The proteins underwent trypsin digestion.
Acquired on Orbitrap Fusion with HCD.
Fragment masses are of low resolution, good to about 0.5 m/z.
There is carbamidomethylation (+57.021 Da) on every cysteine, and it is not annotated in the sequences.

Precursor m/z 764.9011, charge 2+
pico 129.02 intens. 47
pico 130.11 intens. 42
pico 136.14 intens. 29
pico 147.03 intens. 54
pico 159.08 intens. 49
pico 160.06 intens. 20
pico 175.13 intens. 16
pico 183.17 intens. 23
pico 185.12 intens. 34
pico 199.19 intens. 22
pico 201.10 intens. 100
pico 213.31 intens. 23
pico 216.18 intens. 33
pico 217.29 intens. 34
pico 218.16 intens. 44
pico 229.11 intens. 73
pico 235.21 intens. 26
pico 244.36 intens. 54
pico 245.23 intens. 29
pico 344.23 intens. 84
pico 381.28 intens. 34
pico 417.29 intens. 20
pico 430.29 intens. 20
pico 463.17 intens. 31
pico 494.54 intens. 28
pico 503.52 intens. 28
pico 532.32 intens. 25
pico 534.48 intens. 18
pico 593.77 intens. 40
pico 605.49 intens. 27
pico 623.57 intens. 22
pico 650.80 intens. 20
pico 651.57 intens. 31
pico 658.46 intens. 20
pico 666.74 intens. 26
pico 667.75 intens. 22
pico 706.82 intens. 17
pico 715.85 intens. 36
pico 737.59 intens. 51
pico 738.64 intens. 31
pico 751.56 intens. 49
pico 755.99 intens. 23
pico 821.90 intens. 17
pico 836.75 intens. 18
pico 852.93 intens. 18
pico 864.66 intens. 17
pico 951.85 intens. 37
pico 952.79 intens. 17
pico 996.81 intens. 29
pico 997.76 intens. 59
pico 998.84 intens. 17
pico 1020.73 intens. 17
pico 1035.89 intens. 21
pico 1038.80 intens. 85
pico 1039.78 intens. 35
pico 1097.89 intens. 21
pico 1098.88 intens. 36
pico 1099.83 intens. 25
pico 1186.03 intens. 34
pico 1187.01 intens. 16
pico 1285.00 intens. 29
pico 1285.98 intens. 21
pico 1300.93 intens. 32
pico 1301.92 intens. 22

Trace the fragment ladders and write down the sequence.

Taking the precursor at m/z 764.9011 with its charge of 2+, we get a neutral mass of 1527.788 Da.

Reading from the C-terminal end, the y series starts at water plus a proton (19.018):
y1 147.03: +128.01 = K/Q
y2 218.16: +71.13 = A
y3 381.28: +163.12 = Y
y4 494.54: +113.26 = L/I
y5 623.57: +129.03 = E
y6 751.56: +127.99 = K/Q
y7 864.66: +113.10 = L/I
y8 951.85: +87.19 = S
y9 1038.80: +86.95 = S
y10 1186.03: +147.23 = F
y11 1300.93: +114.90 = D
Whole peptide (MH+) minus the last y ion: 227.86 = tentatively D + L/I, or E + V, or M + P, or N + N, order unknown

b ladder, read from the N-terminal end, beginning with a proton (1.007):
b2 229.11: +228.10 = tentatively D + L/I, or E + V, or M + P, or N + N, order unknown
b3 344.23: +115.12 = D

These singly charged ions give only part of the sequence: (228.10 Da)DFSSL(K/Q)ELYA(K/Q). Read L as L or I.

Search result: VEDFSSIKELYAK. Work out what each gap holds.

The gap of 228.10 is VE, calculated 228.111.
Its calculated mass is 1527.782 Da, and the precursor gives 1527.788.

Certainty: 99%
Marked peaks: 147.03 is y_1 +K, 218.16 is y_2 +A, 381.28 is y_3 +Y, 494.54 is y_4 +L, 623.57 is y_5 +E, 751.56 is y_6 +K, 864.66 is y_7 +I, 951.85 is y_8 +S, 1038.80 is y_9 +S, 1186.03 is y_10 +F, 593.77 is y_10^2+, 1300.93 is y_11 +D, 715.85 is y_12^2+ +E, 229.11 is b_2 +VE, 344.23 is b_3 +D, 605.49 is y_5-H2O, 1020.73 is y_9-H2O, 201.10 is a_2, 755.99 is prec-H2O^2+, 136.14 is immonium Y, 952.79 is y_8 iso1, 1039.78 is y_9 iso1, 1187.01 is y_10 iso1, 1301.92 is y_11 iso1